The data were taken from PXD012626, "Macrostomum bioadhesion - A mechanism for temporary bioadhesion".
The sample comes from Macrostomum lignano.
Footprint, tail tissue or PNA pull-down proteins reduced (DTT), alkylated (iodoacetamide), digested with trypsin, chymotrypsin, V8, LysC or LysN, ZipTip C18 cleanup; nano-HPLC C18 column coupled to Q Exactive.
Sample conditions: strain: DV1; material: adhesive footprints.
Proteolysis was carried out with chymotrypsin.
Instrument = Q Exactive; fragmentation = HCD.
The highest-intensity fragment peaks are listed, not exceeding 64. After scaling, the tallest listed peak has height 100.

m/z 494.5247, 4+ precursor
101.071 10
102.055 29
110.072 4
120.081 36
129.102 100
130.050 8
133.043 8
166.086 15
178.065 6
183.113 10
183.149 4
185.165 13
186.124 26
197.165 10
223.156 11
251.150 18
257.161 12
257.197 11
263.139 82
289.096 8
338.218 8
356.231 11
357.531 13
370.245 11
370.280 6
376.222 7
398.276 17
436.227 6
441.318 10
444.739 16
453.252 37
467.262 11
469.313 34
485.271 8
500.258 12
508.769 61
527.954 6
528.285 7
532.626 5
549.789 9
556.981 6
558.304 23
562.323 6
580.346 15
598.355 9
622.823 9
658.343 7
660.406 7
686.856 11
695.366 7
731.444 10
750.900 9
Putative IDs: {"KKKTNQC(+57.02)QVEAGKVLPF": "99%"}
Modified residues: carbamidomethylation on C7
Calculated mass: 1974.0721 Da
Precursor mass error: -1.2 ppm
Share of listed intensity explained: 70%
Measured neutral mass: 1974.070 Da
Ions assigned:
101.071 10 Q immonium
102.055 29 E immonium
110.072 4 none
120.081 36 F immonium
129.102 100 b2(2+)
130.050 8 none
133.043 8 C(cam) immonium
166.086 15 y1
178.065 6 none
183.113 10 none
183.149 4 none
185.165 13 none
186.124 26 internal GK
197.165 10 none
223.156 11 none
251.150 18 none
257.161 12 internal AGK
257.197 11 b2
263.139 82 y2
289.096 8 internal QC(+57.02)
338.218 8 none
356.231 11 internal AGKV
357.531 13 none
370.245 11 none
370.280 6 none
376.222 7 y3
398.276 17 internal GKVL
436.227 6 b7-NH3(2+)
441.318 10 none
444.739 16 b7(2+)
453.252 37 none
467.262 11 none
469.313 34 b4-NH3
485.271 8 none
500.258 12 b8-NH3(2+)
508.769 61 b8(2+)
527.954 6 none
528.285 7 none
532.626 5 none
549.789 9 b9-NH3(2+)
556.981 6 none
558.304 23 b9(2+)
562.323 6 none
580.346 15 none
598.355 9 none
622.823 9 b10(2+)
658.343 7 b11(2+)
660.406 7 y6
686.856 11 b12(2+)
695.366 7 none
731.444 10 y7
750.900 9 b13(2+)